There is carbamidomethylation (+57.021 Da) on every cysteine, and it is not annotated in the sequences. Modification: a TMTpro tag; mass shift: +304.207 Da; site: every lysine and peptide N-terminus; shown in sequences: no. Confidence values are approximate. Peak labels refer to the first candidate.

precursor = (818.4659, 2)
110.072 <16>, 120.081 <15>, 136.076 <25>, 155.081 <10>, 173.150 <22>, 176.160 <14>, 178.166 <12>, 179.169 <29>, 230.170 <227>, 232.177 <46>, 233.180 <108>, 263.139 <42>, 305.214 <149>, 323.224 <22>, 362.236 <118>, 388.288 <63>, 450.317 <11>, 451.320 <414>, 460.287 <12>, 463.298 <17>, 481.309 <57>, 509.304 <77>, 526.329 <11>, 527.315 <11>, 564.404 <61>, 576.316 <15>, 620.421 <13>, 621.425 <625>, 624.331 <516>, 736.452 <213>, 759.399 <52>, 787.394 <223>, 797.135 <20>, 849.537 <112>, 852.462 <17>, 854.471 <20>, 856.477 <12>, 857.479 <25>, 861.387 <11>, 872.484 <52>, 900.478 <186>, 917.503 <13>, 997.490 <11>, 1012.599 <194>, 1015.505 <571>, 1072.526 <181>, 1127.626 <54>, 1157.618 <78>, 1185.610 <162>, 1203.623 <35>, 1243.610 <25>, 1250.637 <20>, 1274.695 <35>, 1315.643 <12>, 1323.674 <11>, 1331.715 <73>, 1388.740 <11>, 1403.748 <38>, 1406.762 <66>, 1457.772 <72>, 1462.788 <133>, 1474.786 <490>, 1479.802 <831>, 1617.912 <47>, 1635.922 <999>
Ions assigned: p at 1635.922; y_3 at 621.425; b_6 at 1015.505; b_3 at 624.331; y_1 at 451.320; b_4 at 787.394; y_4 at 736.452; y_6 at 1012.599; b_5 at 900.478; b_7 at 1072.526; b_8 at 1185.610; cleaved tag at 305.214; b_1 at 362.236; y_5 at 849.537; a_8 at 1157.618; b_2 at 509.304; y_2 at 564.404; a_2 at 481.309; y_7 at 1127.626; a_5 at 872.484; a_4 at 759.399; y_8 at 1274.695; immonium Y at 136.076; immonium F at 120.081; b_6-H2O at 997.490
Call: GFDYLDGLK
Probability correct: 0.99
Other candidates: none found
PTMs: only the fixed ones
Molecular formula: C64[13C]14H120N12[15N]4O21
Calculated mass: 1634.9165 Da
Precursor error: +0.5 ppm
Cleavages seen: 8 of 8
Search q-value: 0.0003
Protein match: ATP synthase subunit s, mitochondrial (ATP5S, A0A9F3VZ85)
Residues: 101-109
Organism: Python bivittatus
Precursor neutral mass: 1634.917 Da
Stretches of unproven order: none

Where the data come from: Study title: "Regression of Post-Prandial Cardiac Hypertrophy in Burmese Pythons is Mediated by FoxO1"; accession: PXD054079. organism=Python bivittatus. Sample details: material: heart ventricle tissue; mixed: pooled feeding timepoints (TMT multiplex). Proteins were proteolysed with trypsin. MS/MS acquired on Q Exactive HF-X. Charge deconvolution was applied to those fragments whose charge was readable.